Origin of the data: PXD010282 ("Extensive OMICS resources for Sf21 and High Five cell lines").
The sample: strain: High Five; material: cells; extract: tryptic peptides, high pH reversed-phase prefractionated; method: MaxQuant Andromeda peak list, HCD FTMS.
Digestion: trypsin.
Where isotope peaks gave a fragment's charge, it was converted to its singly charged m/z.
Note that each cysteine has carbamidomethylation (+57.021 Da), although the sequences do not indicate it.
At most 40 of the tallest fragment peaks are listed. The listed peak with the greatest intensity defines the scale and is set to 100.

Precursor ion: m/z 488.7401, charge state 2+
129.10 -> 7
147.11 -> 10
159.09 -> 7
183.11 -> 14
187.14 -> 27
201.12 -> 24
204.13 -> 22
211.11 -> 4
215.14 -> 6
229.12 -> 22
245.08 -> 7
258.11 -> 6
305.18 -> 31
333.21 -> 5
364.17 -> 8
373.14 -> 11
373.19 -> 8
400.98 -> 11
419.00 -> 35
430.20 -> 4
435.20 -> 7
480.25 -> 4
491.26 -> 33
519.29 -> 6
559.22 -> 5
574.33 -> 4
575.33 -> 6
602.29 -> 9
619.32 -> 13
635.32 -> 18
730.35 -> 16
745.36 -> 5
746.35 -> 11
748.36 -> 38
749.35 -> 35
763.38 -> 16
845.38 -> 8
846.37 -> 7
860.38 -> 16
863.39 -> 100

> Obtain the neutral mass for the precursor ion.
975.466 Da [(m/z − 1.00728) × 2].

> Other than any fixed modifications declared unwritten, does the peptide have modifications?
No modifications to list.

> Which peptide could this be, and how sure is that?
#1 LDEQWTGK (firm, 99%)

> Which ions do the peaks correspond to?
* 129.10 = y1-H2O
* 147.11 = y1
* 159.09 = imm(W)
* 201.12 = a2
* 204.13 = y2
* 211.11 = b2-H2O
* 229.12 = b2
* 245.08 = int(DE)
* 258.11 = int(EQ)
* 305.18 = y3
* 373.14 = int(DEQ)
* 491.26 = y4
* 559.22 = int(DEQW)
* 602.29 = y5-NH3
* 619.32 = y5
* 730.35 = y6-H2O
* 748.36 = y6
* 845.38 = y7-H2O
* 846.37 = y7-NH3
* 863.39 = y7